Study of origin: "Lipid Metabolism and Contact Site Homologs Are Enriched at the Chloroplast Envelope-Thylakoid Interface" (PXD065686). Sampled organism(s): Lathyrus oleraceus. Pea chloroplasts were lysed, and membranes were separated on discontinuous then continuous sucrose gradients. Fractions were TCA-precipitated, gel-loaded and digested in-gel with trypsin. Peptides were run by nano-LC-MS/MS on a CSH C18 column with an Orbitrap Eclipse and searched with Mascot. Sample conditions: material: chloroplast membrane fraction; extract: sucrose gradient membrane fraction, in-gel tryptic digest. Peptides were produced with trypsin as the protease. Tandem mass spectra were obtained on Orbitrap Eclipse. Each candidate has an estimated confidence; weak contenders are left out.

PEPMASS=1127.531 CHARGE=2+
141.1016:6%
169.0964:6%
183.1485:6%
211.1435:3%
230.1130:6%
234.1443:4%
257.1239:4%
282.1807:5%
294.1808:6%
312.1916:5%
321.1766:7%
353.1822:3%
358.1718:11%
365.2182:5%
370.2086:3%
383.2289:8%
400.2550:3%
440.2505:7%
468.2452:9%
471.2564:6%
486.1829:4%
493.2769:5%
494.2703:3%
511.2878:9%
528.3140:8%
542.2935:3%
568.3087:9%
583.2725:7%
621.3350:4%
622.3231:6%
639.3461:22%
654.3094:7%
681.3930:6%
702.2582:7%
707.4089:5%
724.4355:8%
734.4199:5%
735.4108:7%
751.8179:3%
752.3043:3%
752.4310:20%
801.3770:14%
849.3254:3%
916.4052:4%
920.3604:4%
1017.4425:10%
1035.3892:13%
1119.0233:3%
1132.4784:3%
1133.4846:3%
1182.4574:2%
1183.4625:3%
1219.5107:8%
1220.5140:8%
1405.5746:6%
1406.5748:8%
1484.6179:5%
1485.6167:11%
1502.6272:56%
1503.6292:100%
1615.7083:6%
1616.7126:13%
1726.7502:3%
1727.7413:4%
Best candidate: APITQQLPGESDTDFADFSSK (0.99)
Modified residues: none
Matched intensity: 83%
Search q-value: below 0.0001
Taxon: Pisum sativum
Peaks accounted for:
141.1016:6% a2
169.0964:6% b2
183.1485:6% internal PI-CO
211.1435:3% internal PI
230.1130:6% internal TQ
234.1443:4% y2
257.1239:4% internal QQ
282.1807:5% b3
294.1808:6% internal PIT-H2O
312.1916:5% internal PIT
321.1766:7% y3
353.1822:3% ?
358.1718:11% internal TQQ
365.2182:5% b4-H2O
370.2086:3% internal QQL
383.2289:8% b4
400.2550:3% ?
440.2505:7% internal PITQ
468.2452:9% y4
471.2564:6% internal ITQQ
486.1829:4% internal PGESD
493.2769:5% b5-H2O
494.2703:3% ?
511.2878:9% b5
528.3140:8% ?
542.2935:3% ?
568.3087:9% internal PITQQ
583.2725:7% y5
621.3350:4% b6-H2O
622.3231:6% b6-NH3
639.3461:22% b6
654.3094:7% y6
681.3930:6% internal PITQQL
702.2582:7% ?
707.4089:5% ?
724.4355:8% a7
734.4199:5% b7-H2O
735.4108:7% ?
751.8179:3% y14++
752.3043:3% ?
752.4310:20% b7
801.3770:14% y7
849.3254:3% ?
916.4052:4% y8
920.3604:4% ?
1017.4425:10% y9
1035.3892:13% ?
1119.0233:3% precursor-NH3++
1132.4784:3% y10
1133.4846:3% y10 isotope
1182.4574:2% ?
1183.4625:3% ?
1219.5107:8% y11
1220.5140:8% y11 isotope
1405.5746:6% y13
1406.5748:8% y13 isotope
1484.6179:5% y14-H2O
1485.6167:11% ?
1502.6272:56% y14
1503.6292:100% y14 isotope
1615.7083:6% y15
1616.7126:13% ?
1726.7502:3% y16-NH3
1727.7413:4% y16-NH3 isotope